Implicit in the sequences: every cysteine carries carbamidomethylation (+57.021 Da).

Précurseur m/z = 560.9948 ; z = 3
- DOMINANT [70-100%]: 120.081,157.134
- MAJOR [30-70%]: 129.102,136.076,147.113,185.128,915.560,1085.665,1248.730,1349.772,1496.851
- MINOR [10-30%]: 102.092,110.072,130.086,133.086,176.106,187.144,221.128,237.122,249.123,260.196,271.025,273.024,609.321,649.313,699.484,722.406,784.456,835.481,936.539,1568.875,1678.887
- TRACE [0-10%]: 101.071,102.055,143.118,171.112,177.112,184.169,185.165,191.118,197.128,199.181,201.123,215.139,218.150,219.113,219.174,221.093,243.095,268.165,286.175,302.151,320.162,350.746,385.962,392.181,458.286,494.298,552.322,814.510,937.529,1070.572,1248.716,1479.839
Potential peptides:
  IAFTYGITDLRGLLK, probability 0.99
PTMs: none
Chemical formula: C79H129N19O21
Precursor error: +0.9 ppm
Matched intensity: 70%
Bonds covered: 10 of 14
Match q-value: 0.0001
Taxon: Danio rerio
Measured neutral mass: 1679.963 Da
Residues whose order the peaks leave open: I1-A2, G6-I7, L10-G12
Identified fragments: immonium F at 120.081, y1-H2O at 129.102, y1-NH3 at 130.086, immonium Y at 136.076, int(GI-CO) at 143.118, y1 at 147.113, a2 at 157.134, int(GI) at 171.112, b2 at 185.128, y3(2+) at 187.144, int(AF-CO) at 191.118, int(IT-H2O) at 197.128, int(IT) at 215.139, int(AF) at 219.113, int(YG) at 221.093, int(FT-CO) at 221.128, int(FT) at 249.123, y2 at 260.196, int(AFT-H2O) at 302.151, int(AFT) at 320.162, y8(2+) at 458.286, y6 at 699.484, y7 at 814.510, y8 at 915.560, y10 at 1085.665, y11 at 1248.730, y12 at 1349.772, y13 at 1496.851

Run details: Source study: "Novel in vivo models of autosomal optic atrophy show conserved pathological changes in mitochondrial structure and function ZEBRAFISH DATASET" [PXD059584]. Taxon: Danio rerio. Conditions of this sample: material: larval heads. The enzyme used for digestion was trypsin. Recorded on Q Exactive. The software merged each recognised isotope cluster into one peak at charge 1.